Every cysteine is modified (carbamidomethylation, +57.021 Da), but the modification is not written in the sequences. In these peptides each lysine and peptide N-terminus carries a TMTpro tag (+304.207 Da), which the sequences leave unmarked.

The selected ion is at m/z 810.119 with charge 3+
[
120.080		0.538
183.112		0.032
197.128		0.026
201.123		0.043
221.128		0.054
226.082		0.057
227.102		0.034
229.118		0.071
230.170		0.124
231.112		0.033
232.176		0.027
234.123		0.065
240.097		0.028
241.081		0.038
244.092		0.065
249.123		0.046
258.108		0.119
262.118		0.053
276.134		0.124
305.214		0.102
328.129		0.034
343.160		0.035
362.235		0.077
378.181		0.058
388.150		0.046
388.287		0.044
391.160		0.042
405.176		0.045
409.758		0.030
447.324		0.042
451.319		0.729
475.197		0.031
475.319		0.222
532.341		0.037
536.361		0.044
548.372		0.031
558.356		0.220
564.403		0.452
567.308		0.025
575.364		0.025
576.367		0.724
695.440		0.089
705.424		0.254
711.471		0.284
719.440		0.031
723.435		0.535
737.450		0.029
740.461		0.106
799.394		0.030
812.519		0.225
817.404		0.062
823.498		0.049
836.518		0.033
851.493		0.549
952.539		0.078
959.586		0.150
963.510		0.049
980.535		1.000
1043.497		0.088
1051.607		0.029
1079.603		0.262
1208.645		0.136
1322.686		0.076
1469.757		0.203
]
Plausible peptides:
#1 GLTFQEVENFFTFLK	0.99
Modified residues: only the fixed ones
Formula: C104[13C]14H176N20[15N]4O30
Calculated monoisotopic mass: 2427.3335 Da
Backbone bonds with an ion: 14 of 14
Source protein: Calcium uptake protein 1, mitochondrial (Micu1, Q8VCX5)
Observed mass: 2427.335 Da
Assignments:
* 980.535 = b6
* 451.319 = y1
* 576.367 = b3
* 851.493 = b5
* 120.080 = F immonium
* 723.435 = b4
* 564.403 = y2
* 711.471 = y3
* 1079.603 = b7
* 705.424 = b4-18
* 812.519 = y4
* 475.319 = b2
* 558.356 = b3-18
* 1469.757 = b10
* 959.586 = y5
* 1208.645 = b8
* 276.134 = internal-FQ
* 258.108 = internal-QE
* 305.214 = tag ion
* 695.440 = a4
* 952.539 = a6
* 362.235 = b1
* 1322.686 = b9
* 229.118 = internal-EV
* 244.092 = internal-EN
* 234.123 = internal-NF-28
* 226.082 = internal-EN-18
* 221.128 = internal-TF-28
* 262.118 = internal-NF
* 963.510 = b6-17
* 823.498 = a5
* 249.123 = internal-TF
* 405.176 = internal-FQE
* 201.123 = internal-EV-28
* 447.324 = a2
* 391.160 = internal-ENF
* 343.160 = internal-VEN
* 231.112 = internal-TF-18
* 548.372 = a3
* 1051.607 = a7
* 240.097 = internal-QE-18

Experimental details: Sample organism: Mus musculus. Conditions of this sample: material: chondrocytes; extract: total protein (unenriched); fraction: 09. Protein digestion was performed with trypsin. Source instrument: Orbitrap Fusion Lumos.